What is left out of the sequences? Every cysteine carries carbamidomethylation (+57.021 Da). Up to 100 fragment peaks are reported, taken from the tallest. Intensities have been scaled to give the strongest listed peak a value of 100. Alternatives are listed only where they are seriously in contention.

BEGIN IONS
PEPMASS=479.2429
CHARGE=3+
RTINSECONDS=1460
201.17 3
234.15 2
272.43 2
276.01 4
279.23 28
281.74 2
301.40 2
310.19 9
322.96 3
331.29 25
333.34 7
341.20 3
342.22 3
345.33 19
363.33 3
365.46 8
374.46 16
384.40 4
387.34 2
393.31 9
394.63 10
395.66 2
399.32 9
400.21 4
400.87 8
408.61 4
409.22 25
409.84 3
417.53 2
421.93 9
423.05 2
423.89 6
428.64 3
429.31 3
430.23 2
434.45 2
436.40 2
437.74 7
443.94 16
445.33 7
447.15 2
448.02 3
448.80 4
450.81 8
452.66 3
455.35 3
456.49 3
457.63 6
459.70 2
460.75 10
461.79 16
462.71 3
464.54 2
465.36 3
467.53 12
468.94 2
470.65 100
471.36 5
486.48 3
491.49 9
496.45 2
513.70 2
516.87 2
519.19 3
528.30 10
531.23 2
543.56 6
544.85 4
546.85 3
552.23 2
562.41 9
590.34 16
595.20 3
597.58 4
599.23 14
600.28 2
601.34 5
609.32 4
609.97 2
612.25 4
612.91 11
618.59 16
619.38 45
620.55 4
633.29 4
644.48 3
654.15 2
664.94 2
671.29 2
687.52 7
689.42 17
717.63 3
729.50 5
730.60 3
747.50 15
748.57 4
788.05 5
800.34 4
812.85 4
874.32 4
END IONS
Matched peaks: {"y_7": 619.38, "b_7++": 409.22, "b_6": 689.42, "y_12++": 618.59, "b_5": 590.34, "y_8++": 374.46, "y_8": 747.50, "y_7++": 310.19, "y_6": 562.41, "y_8-H2O++": 365.46, "y_3": 333.34, "y_7 M+1": 620.55, "y_8 M+1": 748.57, "b_2": 201.17}
Call: VTFQNVQGASAGEK
Estimated probability: 99%
Calculated monoisotopic mass: 1434.7103 Da
Mass error: -2.4 ppm
Explained intensity: 26%
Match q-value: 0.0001
Precursor neutral mass: 1434.707 Da
Residues whose order the peaks leave open: V1-T2, F3-N5, A9-A11, G12-K14

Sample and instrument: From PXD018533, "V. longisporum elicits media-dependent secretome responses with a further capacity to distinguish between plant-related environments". The sample analysed here came from Verticillium longisporum. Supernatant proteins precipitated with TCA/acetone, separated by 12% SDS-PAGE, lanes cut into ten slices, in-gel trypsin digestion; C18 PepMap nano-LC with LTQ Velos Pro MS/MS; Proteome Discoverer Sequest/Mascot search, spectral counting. Recorded for this sample: strain: Vl43; material: culture supernatant (exoproteome); medium: simulated xylem medium; time: 4 days in test medium after 4 days pre-culture. Proteins were cut into peptides with trypsin. Fragmentation was carried out by CID, with LTQ Orbitrap Velos as the instrument. The fragment scans are low resolution (about ±0.5 m/z).